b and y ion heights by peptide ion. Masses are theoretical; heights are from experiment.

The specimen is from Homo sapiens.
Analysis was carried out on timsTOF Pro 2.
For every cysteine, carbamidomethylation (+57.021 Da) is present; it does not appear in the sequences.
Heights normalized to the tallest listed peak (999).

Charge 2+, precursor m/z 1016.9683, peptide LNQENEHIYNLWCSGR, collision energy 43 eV
319.172; 400 y3
479.203; 642 y4
665.282; 999 y5
728.321; 371 b6
778.366; 856 y6
865.380; 757 b7
892.409; 514 y7
978.464; 300 b8
1055.473; 342 y8
1141.527; 699 b9
1168.557; 157 y9
1255.570; 742 b10
1305.616; 599 y10
1368.654; 442 b11

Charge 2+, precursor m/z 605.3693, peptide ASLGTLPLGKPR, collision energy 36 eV
272.160; 211 b3
272.172; 220 y2
329.182; 108 b4
430.230; 237 b5
457.288; 99 y4
543.314; 168 b6
570.372; 43 y5
667.425; 999 y6
780.509; 177 y7
881.557; 47 y8
938.567; 47 b10
938.578; 95 y9
1051.662; 396 y10

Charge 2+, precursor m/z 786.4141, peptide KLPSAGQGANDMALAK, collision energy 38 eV
402.271; 785 y4
554.330; 328 b6
682.388; 999 b7
1018.499; 143 y10
1039.517; 385 b11
1146.557; 157 y12
1233.589; 328 y13
1330.642; 414 y14
1443.726; 500 y15

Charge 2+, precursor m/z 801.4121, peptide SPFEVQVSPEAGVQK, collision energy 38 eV
332.160; 254 b3
374.240; 296 y3
431.261; 440 y4
461.203; 991 b4
502.298; 102 y5
560.271; 838 b5
631.341; 449 y6
688.330; 999 b6
728.394; 93 y7
787.398; 804 b7
815.426; 898 y8
874.430; 322 b8
914.494; 889 y9
1042.553; 423 y10
1141.621; 567 y11
1270.664; 85 y12
1327.653; 93 b13
1417.732; 93 y13
1455.711; 262 b14

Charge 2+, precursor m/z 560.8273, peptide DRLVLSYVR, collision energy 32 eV
175.119; 484 y1
272.135; 410 b2
385.219; 242 b3
484.288; 536 b4
524.283; 410 y4
597.372; 673 b5
637.367; 999 y5
684.404; 452 b6
736.435; 579 y6
847.467; 379 b7
849.519; 505 y7
946.536; 452 b8

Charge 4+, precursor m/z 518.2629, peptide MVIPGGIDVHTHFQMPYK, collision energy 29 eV
310.176; 777 y2
407.229; 999 y3
526.255; 644 y8++
538.269; 644 y4
594.785; 244 y9++
644.319; 866 y10++
666.328; 222 y5
815.396; 266 y14++
950.455; 977 y7
1051.503; 843 y8

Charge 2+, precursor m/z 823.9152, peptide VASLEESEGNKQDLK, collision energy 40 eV
258.145; 279 b3
260.197; 931 y2
371.229; 186 b4
375.224; 432 y3
500.271; 745 b5
503.282; 474 y4
629.314; 220 b6
631.377; 694 y5
716.346; 381 b7
745.420; 610 y6
802.442; 626 y7
845.389; 339 b8
902.410; 102 b9
931.484; 449 y8
1018.516; 999 y9
1144.548; 313 b11
1147.559; 880 y10
1272.607; 322 b12
1276.602; 821 y11
1387.634; 711 b13
1389.686; 93 y12
1476.718; 406 y13
1500.718; 85 b14
1547.755; 390 y14

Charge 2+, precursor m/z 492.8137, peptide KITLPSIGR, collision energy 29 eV
343.234; 331 b3
345.224; 153 y3
432.257; 741 y4
456.318; 276 b4
529.309; 999 y5
642.393; 74 y6
743.441; 736 y7
856.525; 313 y8

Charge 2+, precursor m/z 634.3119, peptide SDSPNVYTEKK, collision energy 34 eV
290.098; 868 b3
600.262; 999 b6
668.361; 999 y5
767.430; 263 y6
881.473; 868 y7
978.525; 683 y8
1121.511; 789 b10

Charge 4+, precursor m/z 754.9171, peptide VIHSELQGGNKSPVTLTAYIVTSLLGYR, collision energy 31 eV
338.182; 451 y2
395.204; 483 y3
508.288; 526 y4
511.306; 548 y9++
566.293; 516 b5
582.312; 473 b11++
592.837; 999 y10++
621.372; 430 y5
625.828; 376 b12++
628.356; 591 y11++
679.377; 752 b6
708.404; 483 y6
723.889; 806 b14++
774.412; 215 b15++
807.436; 236 b7
809.452; 709 y7
830.954; 226 b16++
881.478; 247 b17++
908.520; 537 y8
916.997; 719 b18++
998.529; 107 b19++
1021.604; 505 y9
1055.071; 784 b20++
1184.667; 419 y10
1250.649; 269 b12
1255.704; 687 y11
1290.705; 118 y24++

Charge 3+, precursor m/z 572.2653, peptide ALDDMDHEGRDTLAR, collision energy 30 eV
394.722; 289 y7++
415.182; 584 b4
459.244; 500 y8++
460.288; 253 y4
527.773; 999 y9++
575.315; 162 y5
585.286; 345 y10++
650.807; 422 y11++
708.320; 380 y12++
765.834; 267 y13++
1356.548; 176 b12